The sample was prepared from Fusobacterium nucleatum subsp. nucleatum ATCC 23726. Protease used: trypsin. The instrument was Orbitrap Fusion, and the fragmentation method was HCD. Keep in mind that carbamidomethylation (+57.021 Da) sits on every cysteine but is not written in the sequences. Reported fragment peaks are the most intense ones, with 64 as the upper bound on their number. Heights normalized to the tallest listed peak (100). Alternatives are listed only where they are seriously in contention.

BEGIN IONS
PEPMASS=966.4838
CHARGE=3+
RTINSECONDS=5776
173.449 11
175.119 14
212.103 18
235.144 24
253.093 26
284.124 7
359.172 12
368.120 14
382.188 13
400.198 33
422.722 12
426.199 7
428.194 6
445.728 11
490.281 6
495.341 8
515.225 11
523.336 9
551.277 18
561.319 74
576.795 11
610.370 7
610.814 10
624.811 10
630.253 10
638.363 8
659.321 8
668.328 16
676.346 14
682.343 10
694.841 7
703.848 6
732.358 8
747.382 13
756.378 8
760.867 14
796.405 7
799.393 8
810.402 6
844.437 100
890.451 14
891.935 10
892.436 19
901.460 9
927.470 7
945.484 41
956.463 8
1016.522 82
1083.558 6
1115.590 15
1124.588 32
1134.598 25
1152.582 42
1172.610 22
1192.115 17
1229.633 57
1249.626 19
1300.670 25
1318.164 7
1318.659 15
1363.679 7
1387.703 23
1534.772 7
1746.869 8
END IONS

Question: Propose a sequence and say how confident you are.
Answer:
1. YVHDN(deam)GRLPVPNFSAGGVATPADAALMR (high)

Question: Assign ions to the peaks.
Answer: y8 (844.437); y10 (1016.522); y5 (561.319); y13 (1229.633); b10 (1152.582); y9 (945.484); b3 (400.198); a10 (1124.588); internal HD (253.093); y14 (1300.670); y23(2+) (1134.598); a2 (235.144); y15 (1387.703); y12 (1172.610); b17(2+) isotope (892.436); b11 (1249.626); internal PN (212.103); y24(2+) (1192.115); y26(2+) isotope (1318.659); y11 (1115.590); y1 (175.119); y6 (676.346); internal HDN(deam) (368.120); y7 (747.382); b3-H2O (382.188); internal PNF (359.172); y8(2+) (422.722); b10(2+) (576.795); b4 (515.225); b12(2+) (682.343); b17(2+) (891.935); b5 (630.253); b14(2+) (799.393); y6-NH3 (659.321); b8 (956.463); y9-H2O (927.470); y16 (1534.772); y26(2+) (1318.164); internal PAD (284.124); b12 (1363.679); internal PADAA (426.199); y4 (490.281)

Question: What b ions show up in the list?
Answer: b3, b4, b5, b8, b10, b11, b12, b14 and b17.

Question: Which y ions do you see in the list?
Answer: y1, y4, y5, y6, y7, y8, y9, y10, y11, y12, y13, y14, y15, y16, y23, y24 and y26.

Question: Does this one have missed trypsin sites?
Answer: 1, after R7.